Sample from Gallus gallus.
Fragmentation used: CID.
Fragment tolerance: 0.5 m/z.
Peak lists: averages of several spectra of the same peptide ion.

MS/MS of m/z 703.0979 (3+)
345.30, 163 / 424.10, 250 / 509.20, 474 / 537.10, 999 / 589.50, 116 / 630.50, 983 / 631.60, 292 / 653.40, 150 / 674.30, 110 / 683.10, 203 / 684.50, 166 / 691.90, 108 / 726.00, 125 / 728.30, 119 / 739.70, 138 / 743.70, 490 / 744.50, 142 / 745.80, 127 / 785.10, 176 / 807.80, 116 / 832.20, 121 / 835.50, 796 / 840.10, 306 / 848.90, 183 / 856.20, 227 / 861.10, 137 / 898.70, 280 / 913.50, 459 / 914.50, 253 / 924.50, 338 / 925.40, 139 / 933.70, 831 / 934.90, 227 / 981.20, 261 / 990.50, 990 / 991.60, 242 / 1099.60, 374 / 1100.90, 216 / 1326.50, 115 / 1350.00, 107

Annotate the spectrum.
mz,ion
630.50,y5
631.60,y5 M+1
653.40,b6
683.10,b12++
728.30,y12++
739.70,b13++
743.70,y6
848.90,y14++
913.50,y8
914.50,y8 M+1
924.50,b16++
933.70,y16++
981.20,b17++ or y17-H2O++
990.50,y17++
1099.60,y9
1326.50,y11

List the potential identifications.
KLAVQLKVQWGIIPSWIK (confidence 0.99)

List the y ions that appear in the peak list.
y5, y6, y8, y9, y11, y12, y14, y16 and y17.